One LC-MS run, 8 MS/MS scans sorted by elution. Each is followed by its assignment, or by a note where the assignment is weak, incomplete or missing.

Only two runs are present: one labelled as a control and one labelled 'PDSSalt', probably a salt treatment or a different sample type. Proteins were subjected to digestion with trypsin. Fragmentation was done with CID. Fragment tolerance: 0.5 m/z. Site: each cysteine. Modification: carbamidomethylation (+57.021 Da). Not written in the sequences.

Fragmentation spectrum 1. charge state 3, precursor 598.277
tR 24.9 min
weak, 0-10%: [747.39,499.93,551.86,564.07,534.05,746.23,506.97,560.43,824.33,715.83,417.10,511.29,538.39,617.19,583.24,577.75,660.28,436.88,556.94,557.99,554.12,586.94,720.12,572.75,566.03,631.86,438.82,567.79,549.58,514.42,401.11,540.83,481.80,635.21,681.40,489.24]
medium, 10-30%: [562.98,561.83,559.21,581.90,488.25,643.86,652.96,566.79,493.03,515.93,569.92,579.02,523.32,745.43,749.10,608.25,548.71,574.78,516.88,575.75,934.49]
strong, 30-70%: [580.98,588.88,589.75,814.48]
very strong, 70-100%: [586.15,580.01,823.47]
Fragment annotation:
y9++: 438.82
y5: 488.25
y5 13C: 489.24
b10++: 523.32
y6: 559.21
b11++: 566.79
b12++: 617.19
b13++: 652.96
y7: 660.28
b14++: 681.40
b15++: 745.43
y8: 747.39
b17-H2O++: 814.48
b17++: 823.47
Best candidate: EHAAYGDTAESTAGQGVK isolated at M+1 (near certain, 99%)
Mods: none
Precursor neutral mass: 1791.809 Da (M+1 peak)

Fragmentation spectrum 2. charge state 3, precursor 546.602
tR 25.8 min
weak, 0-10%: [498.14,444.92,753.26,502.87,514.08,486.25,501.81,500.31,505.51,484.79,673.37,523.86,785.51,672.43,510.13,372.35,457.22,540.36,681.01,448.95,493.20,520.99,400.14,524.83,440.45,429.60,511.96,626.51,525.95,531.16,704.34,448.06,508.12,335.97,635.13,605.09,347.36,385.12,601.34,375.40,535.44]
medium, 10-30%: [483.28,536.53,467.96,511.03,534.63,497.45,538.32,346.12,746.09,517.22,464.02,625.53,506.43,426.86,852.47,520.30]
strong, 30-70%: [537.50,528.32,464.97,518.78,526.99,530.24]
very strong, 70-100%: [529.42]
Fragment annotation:
y3: 372.35
b8++: 426.86
b9++ or y10-H2O++: 483.28
y5: 486.25
b10++: 518.78
y6: 601.34
y7: 672.43
b15++: 746.09
b7: 753.26
y8: 785.51
b8: 852.47
Best candidate: HTENGDVVIADGGPQK isolated at M+1 (near certain, 98%)
Mods: none
Precursor neutral mass: 1636.784 Da (M+1 peak)

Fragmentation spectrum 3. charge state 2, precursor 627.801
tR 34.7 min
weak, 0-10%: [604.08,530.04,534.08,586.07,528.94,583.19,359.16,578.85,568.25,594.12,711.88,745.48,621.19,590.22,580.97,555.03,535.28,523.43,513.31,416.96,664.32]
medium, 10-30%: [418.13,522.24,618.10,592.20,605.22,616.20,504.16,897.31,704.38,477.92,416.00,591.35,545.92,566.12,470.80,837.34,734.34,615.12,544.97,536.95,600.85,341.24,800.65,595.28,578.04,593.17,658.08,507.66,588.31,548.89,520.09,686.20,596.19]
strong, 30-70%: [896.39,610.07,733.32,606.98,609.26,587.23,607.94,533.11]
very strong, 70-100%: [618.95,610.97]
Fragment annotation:
b4-H2O: 341.24
b4: 359.16
y4: 418.13
b5-H2O: 504.16
b5: 522.24
b5 13C: 523.43
y5: 533.11
y5 13C: 534.08
y10++: 548.89
b6-H2O: 605.22
parent-H2O++: 618.95
b7-H2O: 704.38
y7: 733.32
y7 13C: 734.34
b8: 837.34
y8: 896.39
y8 13C: 897.31
Best candidate: SASLYTVDGGER (very likely, 85%); else something else (long shot, 15%)
Mods: none
Precursor neutral mass: 1253.587 Da

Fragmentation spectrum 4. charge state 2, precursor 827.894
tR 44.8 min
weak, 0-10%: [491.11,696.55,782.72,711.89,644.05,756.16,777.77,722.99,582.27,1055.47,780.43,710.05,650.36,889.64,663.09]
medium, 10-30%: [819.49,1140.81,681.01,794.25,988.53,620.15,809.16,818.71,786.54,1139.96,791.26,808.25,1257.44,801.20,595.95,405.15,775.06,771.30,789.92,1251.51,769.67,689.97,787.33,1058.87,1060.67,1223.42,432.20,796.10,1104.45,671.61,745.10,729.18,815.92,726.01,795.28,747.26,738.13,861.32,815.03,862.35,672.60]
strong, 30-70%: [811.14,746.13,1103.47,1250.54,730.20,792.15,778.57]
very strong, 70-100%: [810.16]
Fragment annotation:
b3: 405.15
y3: 432.20
y12++: 689.97
y13++: 771.30
y9: 988.53
y10: 1103.47
y10 13C: 1104.45
y11: 1250.54
y11 13C: 1251.51
Best candidate: IYQFN[+0.9840]GANSNIQER (very likely, 95%)
Mods: deamidation on N5
Precursor neutral mass: 1653.773 Da

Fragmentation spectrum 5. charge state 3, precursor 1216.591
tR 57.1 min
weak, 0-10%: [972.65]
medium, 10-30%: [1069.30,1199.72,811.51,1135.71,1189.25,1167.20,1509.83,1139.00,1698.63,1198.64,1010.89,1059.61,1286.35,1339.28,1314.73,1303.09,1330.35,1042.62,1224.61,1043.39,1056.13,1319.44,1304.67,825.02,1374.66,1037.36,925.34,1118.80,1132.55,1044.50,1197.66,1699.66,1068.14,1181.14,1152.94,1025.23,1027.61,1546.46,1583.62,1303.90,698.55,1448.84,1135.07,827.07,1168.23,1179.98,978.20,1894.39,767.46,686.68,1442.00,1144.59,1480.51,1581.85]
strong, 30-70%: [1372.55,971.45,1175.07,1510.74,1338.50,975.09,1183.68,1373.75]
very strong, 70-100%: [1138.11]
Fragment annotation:
b12++: 686.68
y9: 971.45
y9 13C: 972.65
y20++: 975.09
y21++: 1010.89
y10: 1042.62
b21++: 1069.30
y24++: 1138.11
b26++ or y27++: 1303.09
b27++: 1338.50
b12: 1372.55
y15: 1509.83
b16: 1698.63
b16 13C: 1699.66
Best candidate: EVAVEEKEEEAEPSAAPAEAAPVEAAAPAAEVVEEK isolated at M+1 (toss-up, 60%); else something else (toss-up, 40%)
Precursor neutral mass: 3646.751 Da (M+1 peak)

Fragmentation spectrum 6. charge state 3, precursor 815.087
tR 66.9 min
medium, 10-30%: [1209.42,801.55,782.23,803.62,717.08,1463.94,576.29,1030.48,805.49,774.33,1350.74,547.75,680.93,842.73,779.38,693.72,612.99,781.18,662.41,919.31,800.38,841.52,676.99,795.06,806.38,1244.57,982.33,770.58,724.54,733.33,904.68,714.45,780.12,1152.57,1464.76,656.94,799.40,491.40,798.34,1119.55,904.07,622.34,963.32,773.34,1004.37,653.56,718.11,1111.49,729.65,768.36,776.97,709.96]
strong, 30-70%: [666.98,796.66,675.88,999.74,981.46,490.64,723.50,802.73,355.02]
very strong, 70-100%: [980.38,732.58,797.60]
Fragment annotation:
y9++: 490.64
y13++: 666.98
b14++: 675.88
b15-H2O++ or b7-H2O: 723.50
b15++: 732.58
b16++: 781.18
y7: 782.23
y16++: 801.55
y9-NH3: 963.32
y9: 980.38
y9 13C: 981.46
b11: 1111.49
b14: 1350.74
b15: 1463.94
b15 13C: 1464.76
Best candidate: IEILGTNTPTAPAALPTNN[+0.9840]GSYAR (toss-up, 55%); else something else (toss-up, 45%)
Precursor neutral mass: 2442.239 Da

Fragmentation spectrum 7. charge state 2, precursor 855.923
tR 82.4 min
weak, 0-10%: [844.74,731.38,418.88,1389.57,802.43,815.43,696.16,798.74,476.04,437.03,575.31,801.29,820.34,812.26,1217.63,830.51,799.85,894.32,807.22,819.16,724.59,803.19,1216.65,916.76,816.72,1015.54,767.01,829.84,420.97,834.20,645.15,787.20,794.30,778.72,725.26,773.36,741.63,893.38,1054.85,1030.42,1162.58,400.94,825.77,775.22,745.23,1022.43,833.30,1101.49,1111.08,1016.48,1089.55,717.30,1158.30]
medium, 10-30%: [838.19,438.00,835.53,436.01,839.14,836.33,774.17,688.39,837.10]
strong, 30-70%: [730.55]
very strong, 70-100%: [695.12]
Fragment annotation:
b4-H2O: 400.94
b4: 418.88
y4: 476.04
y5: 575.31
y6: 688.39
b6: 695.12
b6 13C: 696.16
y13++: 730.55
y7: 787.20
b7: 794.30
y9: 1015.54
y9 13C: 1016.48
b9: 1022.43
y10: 1162.58
Best candidate: SYAPEM[+15.9949]VEVLVDSVR isolated at M+1 (near certain, 99%)
Mods: oxidation on M6
Precursor neutral mass: 1709.831 Da (M+1 peak)

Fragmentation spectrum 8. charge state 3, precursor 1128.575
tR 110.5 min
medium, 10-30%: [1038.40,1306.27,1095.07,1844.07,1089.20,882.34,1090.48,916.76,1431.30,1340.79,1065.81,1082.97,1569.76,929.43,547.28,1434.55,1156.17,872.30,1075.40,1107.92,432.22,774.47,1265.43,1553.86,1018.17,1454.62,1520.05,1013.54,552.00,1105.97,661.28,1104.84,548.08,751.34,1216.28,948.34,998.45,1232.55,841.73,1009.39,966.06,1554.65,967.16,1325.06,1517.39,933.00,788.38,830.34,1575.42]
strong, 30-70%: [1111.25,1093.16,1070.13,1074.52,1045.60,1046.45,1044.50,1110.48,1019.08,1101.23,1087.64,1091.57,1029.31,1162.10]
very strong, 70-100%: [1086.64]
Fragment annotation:
y4: 432.22
y5: 547.28
b8-H2O: 830.34
y8: 872.30
b17++: 882.34
y9: 929.43
a10: 948.34
y18++: 966.06
b19-H2O++: 998.45
y19-H2O++: 1013.54
y10: 1044.50
y23++: 1232.55
b14-H2O: 1434.55
b15: 1553.86
b30++: 1569.76
Best candidate: SDALACTEAGIYSLTPLSYILVDGVLIDGEAR isolated at M+1 (very likely, 90%)
Mods: only the fixed ones
Precursor neutral mass: 3382.703 Da (M+1 peak)